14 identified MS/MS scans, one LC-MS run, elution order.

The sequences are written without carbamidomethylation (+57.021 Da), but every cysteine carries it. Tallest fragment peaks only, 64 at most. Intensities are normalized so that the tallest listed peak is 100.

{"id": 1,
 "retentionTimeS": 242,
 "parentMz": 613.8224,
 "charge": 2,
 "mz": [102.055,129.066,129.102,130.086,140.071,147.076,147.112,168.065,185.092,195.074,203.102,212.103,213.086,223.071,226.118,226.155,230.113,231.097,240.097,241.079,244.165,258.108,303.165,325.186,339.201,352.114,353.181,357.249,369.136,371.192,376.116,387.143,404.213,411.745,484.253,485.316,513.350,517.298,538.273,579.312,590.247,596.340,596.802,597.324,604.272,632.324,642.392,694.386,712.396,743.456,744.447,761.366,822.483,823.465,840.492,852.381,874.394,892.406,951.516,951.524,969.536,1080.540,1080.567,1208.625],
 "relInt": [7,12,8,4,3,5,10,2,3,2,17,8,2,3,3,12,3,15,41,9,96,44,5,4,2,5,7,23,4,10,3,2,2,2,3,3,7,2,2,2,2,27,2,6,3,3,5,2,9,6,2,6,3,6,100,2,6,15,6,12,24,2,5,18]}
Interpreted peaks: 147.112: y(1), 357.249: y(3), 513.350: y(4), 642.392: y(5), 840.492: y(7), 969.536: y(8), 258.108: b(2), 1080.540: b(9), 129.102: y(1)-H2O, 130.086: y(1)-NH3, 822.483: y(7)-H2O, 823.465: y(7)-NH3, 411.745: y(7)-H2O 2+, 951.524: y(8)-H2O, 1080.567: y(9)-NH3, 240.097: b(2)-H2O, 241.079: b(2)-NH3, 369.136: b(3)-H2O, 852.381: b(7)-H2O, 102.055: a(1), 230.113: a(2), 203.102: int(TE-CO), 213.086: int(TE-H2O), 231.097: int(TE), 484.253: int(PTER), 694.386: int(PTERPL)
ID: EQEPTERPLK (98%)
Explained intensity: 54% | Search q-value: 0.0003

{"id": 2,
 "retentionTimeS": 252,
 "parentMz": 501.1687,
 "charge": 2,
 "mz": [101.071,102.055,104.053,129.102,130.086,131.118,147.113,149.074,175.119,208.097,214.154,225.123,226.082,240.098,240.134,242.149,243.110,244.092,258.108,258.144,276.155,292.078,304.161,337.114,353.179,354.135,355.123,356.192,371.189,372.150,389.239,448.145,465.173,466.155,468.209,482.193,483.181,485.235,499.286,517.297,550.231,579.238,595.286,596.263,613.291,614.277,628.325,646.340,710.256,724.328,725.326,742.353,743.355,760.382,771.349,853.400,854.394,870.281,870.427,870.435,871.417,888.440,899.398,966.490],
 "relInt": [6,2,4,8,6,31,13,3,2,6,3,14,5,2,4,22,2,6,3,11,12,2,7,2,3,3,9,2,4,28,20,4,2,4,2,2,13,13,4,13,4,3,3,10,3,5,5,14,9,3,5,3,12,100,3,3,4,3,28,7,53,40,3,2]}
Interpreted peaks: 175.119: y(1), 304.161: y(2), 550.231: y(4), 710.256: y(5), 870.281: y(6), 292.078: b(2), 102.055: imm. E, 104.053: imm. M
ID: MCCMDER (90%)
Explained intensity: 6% | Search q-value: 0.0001

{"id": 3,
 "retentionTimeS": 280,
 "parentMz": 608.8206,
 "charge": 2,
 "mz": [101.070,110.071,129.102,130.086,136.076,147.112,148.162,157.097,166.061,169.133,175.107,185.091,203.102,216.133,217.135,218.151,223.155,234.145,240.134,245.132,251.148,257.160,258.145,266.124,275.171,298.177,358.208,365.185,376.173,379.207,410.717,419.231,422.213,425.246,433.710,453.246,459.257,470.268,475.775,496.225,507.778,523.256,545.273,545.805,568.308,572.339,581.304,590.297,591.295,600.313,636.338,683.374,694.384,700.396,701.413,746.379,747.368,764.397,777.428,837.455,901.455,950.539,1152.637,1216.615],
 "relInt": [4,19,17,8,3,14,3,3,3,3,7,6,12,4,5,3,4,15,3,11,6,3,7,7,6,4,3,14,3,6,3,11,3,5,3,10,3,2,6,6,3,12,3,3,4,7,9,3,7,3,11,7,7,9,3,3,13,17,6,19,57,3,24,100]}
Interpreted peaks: 147.112: y(1), 275.171: y(2), 422.213: y(3), 523.256: y(4), 636.338: y(5), 764.397: y(6), 901.455: y(7), 507.778: y(8) 2+, 203.102: b(2), 453.246: b(4), 581.304: b(5), 694.384: b(6), 129.102: y(1)-H2O, 130.086: y(1)-NH3, 257.160: y(2)-H2O, 258.145: y(2)-NH3, 358.208: y(3)-CH4SO, 459.257: y(4)-CH4SO, 572.339: y(5)-CH4SO, 700.396: y(6)-CH4SO, 746.379: y(6)-H2O, 747.368: y(6)-NH3, 837.455: y(7)-CH4SO, 950.539: y(8)-CH4SO, 475.775: y(8)-CH4SO 2+, 185.091: b(2)-H2O, 298.177: b(3)-H2O, 777.428: b(7)-H2O, 175.107: a(2), 600.313: prec-NH3 2+, 223.155: int(IH-CO), 251.148: int(IH), 266.124: int(HQ), 379.207: int(IHQ), 101.070: imm. Q, 110.071: imm. H
ID: TTIHQLTM[Oxidation]QK (99%)
Explained intensity: 57% | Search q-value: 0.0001

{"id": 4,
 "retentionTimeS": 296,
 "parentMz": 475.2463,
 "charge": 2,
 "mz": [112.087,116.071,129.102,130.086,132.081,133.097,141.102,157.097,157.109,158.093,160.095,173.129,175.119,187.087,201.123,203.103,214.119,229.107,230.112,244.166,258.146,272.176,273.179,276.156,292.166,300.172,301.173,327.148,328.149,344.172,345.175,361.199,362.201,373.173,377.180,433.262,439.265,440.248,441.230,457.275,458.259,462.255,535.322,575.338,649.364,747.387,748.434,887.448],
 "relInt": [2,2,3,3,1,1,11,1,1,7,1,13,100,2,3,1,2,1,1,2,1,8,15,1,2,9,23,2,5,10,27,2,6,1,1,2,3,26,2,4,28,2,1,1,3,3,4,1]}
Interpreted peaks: 276.156: y(2), 462.255: y(4), 575.338: y(5), 747.387: y(7), 203.103: b(2), 129.102: y(1)-H2O, 130.086: y(1)-NH3, 258.146: y(2)-H2O
ID: TTGDISVEK (90%)
Explained intensity: 5% | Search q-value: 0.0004

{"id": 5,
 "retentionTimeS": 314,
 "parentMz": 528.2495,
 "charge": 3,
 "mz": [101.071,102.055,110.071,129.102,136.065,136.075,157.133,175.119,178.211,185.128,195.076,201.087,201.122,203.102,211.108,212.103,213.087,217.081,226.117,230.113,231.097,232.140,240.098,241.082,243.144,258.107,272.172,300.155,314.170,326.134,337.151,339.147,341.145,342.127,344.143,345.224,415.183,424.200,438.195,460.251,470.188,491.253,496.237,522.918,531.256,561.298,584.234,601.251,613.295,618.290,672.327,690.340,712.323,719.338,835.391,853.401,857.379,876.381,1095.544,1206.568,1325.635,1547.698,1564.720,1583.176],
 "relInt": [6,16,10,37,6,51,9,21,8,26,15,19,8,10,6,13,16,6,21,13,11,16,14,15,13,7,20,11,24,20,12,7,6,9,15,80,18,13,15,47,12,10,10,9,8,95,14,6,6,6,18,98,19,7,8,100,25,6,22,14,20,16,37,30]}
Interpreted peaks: 175.119: y(1), 232.140: y(2), 345.224: y(3), 460.251: y(4), 561.298: y(5), 690.340: y(6), 853.401: y(7), 491.253: y(8) 2+, 1095.544: y(9), 1325.635: y(11), 258.107: b(2), 672.327: y(6)-H2O, 835.391: y(7)-H2O, 1206.568: y(10)-H2O, 240.098: b(2)-H2O, 241.082: b(2)-NH3, 341.145: b(3)-H2O, 342.127: b(3)-NH3, 470.188: b(4)-H2O, 584.234: b(5)-H2O, 712.323: b(6)-H2O, 438.195: b(7)-H2O 2+, 101.071: a(1), 230.113: a(2), 203.102: int(ET-CO), 213.087: int(ET-H2O), 217.081: int(TD), 231.097: int(ET), 243.144: int(NK), 102.055: imm. E, 136.075: imm. Y
ID: QETENKYETDLGR (99%)
Explained intensity: 62% | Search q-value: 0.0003

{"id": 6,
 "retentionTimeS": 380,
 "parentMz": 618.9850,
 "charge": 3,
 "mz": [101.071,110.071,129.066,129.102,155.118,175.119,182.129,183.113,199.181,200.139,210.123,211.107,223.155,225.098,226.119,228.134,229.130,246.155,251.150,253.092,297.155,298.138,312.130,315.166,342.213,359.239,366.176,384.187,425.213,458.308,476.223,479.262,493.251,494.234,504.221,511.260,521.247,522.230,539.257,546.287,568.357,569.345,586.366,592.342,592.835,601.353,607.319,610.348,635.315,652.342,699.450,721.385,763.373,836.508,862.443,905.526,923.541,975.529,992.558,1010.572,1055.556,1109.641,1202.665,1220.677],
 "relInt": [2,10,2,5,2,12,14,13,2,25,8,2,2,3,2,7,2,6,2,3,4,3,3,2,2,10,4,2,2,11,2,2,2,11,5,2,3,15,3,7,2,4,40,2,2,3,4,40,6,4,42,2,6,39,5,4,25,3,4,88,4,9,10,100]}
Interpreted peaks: 546.287: y(5), 479.262: b(4), 592.342: b(5), 721.385: b(6), 129.102: y(1)-H2O, 199.181: a(2), 110.071: imm. H
ID: ILDHLEVSCNKPSTNK (90%)
Explained intensity: 4% | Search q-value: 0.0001

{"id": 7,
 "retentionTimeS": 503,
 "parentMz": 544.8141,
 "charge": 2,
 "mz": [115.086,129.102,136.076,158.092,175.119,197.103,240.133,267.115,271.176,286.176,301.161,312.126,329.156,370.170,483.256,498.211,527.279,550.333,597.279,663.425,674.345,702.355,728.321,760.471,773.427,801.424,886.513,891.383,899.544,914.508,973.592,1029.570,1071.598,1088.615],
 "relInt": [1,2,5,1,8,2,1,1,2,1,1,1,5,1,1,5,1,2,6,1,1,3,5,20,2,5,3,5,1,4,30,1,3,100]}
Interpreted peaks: 175.119: y(1), 550.333: y(4), 760.471: y(6), 973.592: y(8), 329.156: b(3), 702.355: b(6), 801.424: b(7), 914.508: b(8), 158.092: y(1)-NH3, 271.176: y(2)-NH3, 899.544: y(7)-NH3, 301.161: a(3), 773.427: a(7), 886.513: a(8), 1088.615: prec, 136.076: imm. Y
ID: DGRPLYVLR (99%)
Explained intensity: 83% | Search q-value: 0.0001

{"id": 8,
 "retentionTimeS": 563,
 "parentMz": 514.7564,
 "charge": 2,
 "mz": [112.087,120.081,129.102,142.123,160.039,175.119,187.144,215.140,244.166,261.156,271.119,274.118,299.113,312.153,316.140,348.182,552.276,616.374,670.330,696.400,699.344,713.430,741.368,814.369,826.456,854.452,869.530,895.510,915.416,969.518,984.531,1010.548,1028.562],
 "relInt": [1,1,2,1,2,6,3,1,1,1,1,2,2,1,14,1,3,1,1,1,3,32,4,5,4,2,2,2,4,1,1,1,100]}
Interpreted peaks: 261.156: y(2), 348.182: y(3), 552.276: y(5), 699.344: y(6), 814.369: y(7), 915.416: y(8), 215.140: b(2), 129.102: y(1)-H2O, 312.153: b(3)-H2O, 187.144: a(2), 120.081: imm. F
ID: LTDFGFSNK (90%)
Explained intensity: 12% | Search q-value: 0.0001

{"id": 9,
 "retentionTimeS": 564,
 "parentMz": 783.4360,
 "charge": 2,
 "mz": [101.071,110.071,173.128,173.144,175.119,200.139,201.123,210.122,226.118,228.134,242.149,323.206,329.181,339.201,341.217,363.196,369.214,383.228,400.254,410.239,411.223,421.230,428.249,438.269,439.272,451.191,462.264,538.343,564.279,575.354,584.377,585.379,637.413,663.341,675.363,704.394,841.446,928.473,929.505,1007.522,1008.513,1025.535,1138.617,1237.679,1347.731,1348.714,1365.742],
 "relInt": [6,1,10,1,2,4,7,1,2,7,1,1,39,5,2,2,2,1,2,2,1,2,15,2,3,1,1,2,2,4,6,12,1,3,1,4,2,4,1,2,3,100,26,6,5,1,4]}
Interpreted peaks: 175.119: y(1), 363.196: y(3), 462.264: y(4), 575.354: y(5), 704.394: y(6), 841.446: y(7), 421.230: y(7) 2+, 928.473: y(8), 1025.535: y(9), 1138.617: y(10), 1237.679: y(11), 1365.742: y(12), 201.123: b(2), 329.181: b(3), 428.249: b(4), 1007.522: y(9)-H2O, 1008.513: y(9)-NH3, 1347.731: y(12)-H2O, 1348.714: y(12)-NH3, 410.239: b(4)-H2O, 411.223: b(4)-NH3, 173.128: a(2), 400.254: a(4), 200.139: int(QV-CO), 228.134: int(QV), 242.149: int(IQ), 341.217: int(IQV), 438.269: int(QVLP), 451.191: int(PSHE), 564.279: int(PSHEL), 663.341: int(PSHELV), 101.071: imm. Q, 110.071: imm. H
ID: SIQVLPSHELVSTR (99%)
Explained intensity: 87% | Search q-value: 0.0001

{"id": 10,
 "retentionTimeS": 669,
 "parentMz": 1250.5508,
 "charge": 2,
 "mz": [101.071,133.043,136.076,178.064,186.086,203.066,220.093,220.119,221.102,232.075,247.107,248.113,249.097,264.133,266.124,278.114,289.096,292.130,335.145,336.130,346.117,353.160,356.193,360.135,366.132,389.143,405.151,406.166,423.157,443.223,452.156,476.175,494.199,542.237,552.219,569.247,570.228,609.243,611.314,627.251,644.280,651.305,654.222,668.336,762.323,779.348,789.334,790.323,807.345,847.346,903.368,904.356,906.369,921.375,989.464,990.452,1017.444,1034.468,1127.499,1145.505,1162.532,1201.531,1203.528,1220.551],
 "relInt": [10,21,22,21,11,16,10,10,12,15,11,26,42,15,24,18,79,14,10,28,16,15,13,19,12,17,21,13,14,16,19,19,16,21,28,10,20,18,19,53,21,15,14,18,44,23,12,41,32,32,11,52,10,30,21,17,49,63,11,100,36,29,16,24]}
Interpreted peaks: 220.093: y(2), 266.124: b(2), 353.160: b(3), 644.280: b(6), 807.345: b(7), 921.375: b(9), 1034.468: b(10), 1162.532: b(11), 203.066: y(2)-NH3, 366.132: y(3)-NH3, 654.222: y(5)-NH3, 248.113: b(2)-H2O, 249.097: b(2)-NH3, 335.145: b(3)-H2O, 336.130: b(3)-NH3, 423.157: b(4)-NH3, 569.247: b(5)-H2O, 570.228: b(5)-NH3, 627.251: b(6)-NH3, 789.334: b(7)-H2O, 790.323: b(7)-NH3, 847.346: b(8)-NH3, 903.368: b(9)-H2O, 904.356: b(9)-NH3, 1017.444: b(10)-NH3, 1145.505: b(11)-NH3, 1201.531: b(12)-H2O, 101.071: a(1), 779.348: a(7), 186.086: int(QG), 232.075: int(AC), 264.133: int(QY-CO), 278.114: int(YN), 289.096: int(CQ), 292.130: int(QY), 346.117: int(NAC), 356.193: int(GGLQ), 360.135: int(ACQ), 133.043: imm. C(cam), 136.076: imm. Y
ID: QHSSFGYGGLQGPASGLNACQYNS (90%)
Explained intensity: 71% | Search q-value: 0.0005

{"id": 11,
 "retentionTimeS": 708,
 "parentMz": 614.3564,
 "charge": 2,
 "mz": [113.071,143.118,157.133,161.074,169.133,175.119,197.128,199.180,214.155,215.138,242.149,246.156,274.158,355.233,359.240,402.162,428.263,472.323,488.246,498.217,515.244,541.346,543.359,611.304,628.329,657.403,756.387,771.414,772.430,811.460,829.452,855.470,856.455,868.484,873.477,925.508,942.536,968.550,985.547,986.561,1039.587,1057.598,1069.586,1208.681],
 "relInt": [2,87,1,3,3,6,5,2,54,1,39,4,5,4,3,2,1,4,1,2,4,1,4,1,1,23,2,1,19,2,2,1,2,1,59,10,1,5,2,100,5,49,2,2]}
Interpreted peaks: 175.119: y(1), 657.403: y(6), 772.430: y(7), 829.452: y(8), 942.536: y(9), 215.138: b(2), 925.508: y(9)-NH3, 197.128: b(2)-H2O
ID: TLALGDQAALVR (90%)
Explained intensity: 13% | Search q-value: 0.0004

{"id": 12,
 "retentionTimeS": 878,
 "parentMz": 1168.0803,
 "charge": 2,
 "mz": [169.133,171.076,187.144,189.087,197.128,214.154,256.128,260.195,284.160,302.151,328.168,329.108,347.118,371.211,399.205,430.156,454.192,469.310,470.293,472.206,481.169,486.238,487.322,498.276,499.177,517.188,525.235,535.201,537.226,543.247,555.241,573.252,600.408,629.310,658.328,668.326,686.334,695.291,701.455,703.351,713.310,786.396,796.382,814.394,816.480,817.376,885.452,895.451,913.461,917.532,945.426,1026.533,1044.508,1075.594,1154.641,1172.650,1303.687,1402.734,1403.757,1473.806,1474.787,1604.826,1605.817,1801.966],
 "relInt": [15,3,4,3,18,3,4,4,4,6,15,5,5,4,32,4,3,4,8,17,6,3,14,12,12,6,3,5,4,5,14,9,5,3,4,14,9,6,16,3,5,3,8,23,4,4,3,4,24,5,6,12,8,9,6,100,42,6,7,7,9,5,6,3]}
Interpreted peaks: 260.195: y(2), 487.322: y(4), 600.408: y(5), 701.455: y(6), 816.480: y(7), 917.532: y(8), 1075.594: y(10), 1172.650: y(11), 1303.687: y(12), 1473.806: y(14), 1604.826: y(15), 189.087: b(2), 535.201: b(6), 469.310: y(4)-H2O, 470.293: y(4)-NH3, 1154.641: y(11)-H2O, 171.076: b(2)-H2O, 430.156: b(5)-H2O, 517.188: b(6)-H2O, 713.310: b(8)-H2O, 169.133: int(PV-CO), 197.128: int(PV), 256.128: int(PGT), 284.160: int(SPV), 302.151: int(VMA), 328.168: int(PVM), 347.118: int(SDGS), 399.205: int(PVMA), 472.206: int(PGTTD), 498.276: int(PVMAV), 573.252: int(PGTTDT), 629.310: int(PVMAVM), 1605.817: y(15) iso1
ID: STSDGSPVMAVMPGTTDTIQVLK (99%)
Explained intensity: 64% | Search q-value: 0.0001

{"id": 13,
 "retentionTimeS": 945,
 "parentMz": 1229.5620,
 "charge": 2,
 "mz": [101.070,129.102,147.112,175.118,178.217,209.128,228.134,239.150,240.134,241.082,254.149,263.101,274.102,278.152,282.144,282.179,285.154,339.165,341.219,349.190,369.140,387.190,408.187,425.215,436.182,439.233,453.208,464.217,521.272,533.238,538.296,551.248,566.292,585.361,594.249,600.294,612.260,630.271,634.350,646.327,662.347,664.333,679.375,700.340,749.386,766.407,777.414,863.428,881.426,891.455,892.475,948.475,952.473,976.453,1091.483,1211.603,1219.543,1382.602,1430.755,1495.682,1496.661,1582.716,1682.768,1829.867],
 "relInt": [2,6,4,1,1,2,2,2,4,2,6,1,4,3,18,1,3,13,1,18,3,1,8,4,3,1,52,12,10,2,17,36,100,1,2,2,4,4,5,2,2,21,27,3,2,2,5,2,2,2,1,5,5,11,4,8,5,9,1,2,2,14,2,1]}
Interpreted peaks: 175.118: y(1), 439.233: y(3), 700.340: y(5), 976.453: y(7), 1091.483: y(8), 1219.543: y(9), 1382.602: y(10), 1495.682: y(11), 1582.716: y(12), 630.271: b(5), 241.082: b(2)-H2O, 369.140: b(3)-H2O, 612.260: b(5)-H2O, 101.070: imm. Q
ID: EEQKDFVSLYQDFENFYTR (90%)
Explained intensity: 13% | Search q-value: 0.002

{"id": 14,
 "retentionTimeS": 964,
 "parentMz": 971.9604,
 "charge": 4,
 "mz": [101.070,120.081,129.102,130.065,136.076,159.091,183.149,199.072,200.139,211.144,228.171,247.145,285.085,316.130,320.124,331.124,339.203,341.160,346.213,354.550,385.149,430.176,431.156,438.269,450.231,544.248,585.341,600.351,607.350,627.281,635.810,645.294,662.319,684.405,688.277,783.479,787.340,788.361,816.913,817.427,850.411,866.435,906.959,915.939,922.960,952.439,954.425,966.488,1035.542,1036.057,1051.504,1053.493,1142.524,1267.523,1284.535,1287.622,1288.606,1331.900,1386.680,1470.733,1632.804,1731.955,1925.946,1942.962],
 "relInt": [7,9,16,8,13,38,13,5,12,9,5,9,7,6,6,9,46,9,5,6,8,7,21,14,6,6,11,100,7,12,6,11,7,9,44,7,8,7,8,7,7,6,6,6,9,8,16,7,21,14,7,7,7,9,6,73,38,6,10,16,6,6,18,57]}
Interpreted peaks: 600.351: y(5), 966.488: y(8), 1053.493: y(9), 1287.622: y(11), 1386.680: y(12), 1632.804: y(14), 816.913: y(14) 2+, 866.435: y(15) 2+, 1035.542: y(18) 2+, 662.319: b(6), 954.425: b(8), 1284.535: b(11), 129.102: y(1)-H2O, 635.810: y(11)-NH3 2+, 316.130: b(3)-NH3, 430.176: b(4)-H2O, 431.156: b(4)-NH3, 544.248: b(5)-NH3, 645.294: b(6)-NH3, 1267.523: b(11)-NH3, 101.070: a(1), 183.149: int(PL-CO), 211.144: int(PL), 247.145: int(VF), 320.124: int(GFD), 331.124: int(ESN), 339.203: int(PLQ), 341.160: int(PGW), 346.213: int(VFV), 438.269: int(PLQV), 585.341: int(PLQVF), 684.405: int(PLQVFV), 688.277: int(PHSHND), 120.081: imm. F, 136.076: imm. Y, 159.091: imm. W
ID: QGFDITYESNEWDTEPLQVFVVPHSHNDPGWLK (90%)
Explained intensity: 66% | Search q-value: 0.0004

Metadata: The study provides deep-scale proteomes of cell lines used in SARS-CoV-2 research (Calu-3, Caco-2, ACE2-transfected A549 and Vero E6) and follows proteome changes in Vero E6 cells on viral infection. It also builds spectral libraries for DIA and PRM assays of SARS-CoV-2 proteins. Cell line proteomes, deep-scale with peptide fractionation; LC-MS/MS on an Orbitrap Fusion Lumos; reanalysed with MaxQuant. The protein sample was treated with trypsin for digestion. Note that the instrument was Orbitrap Fusion Lumos.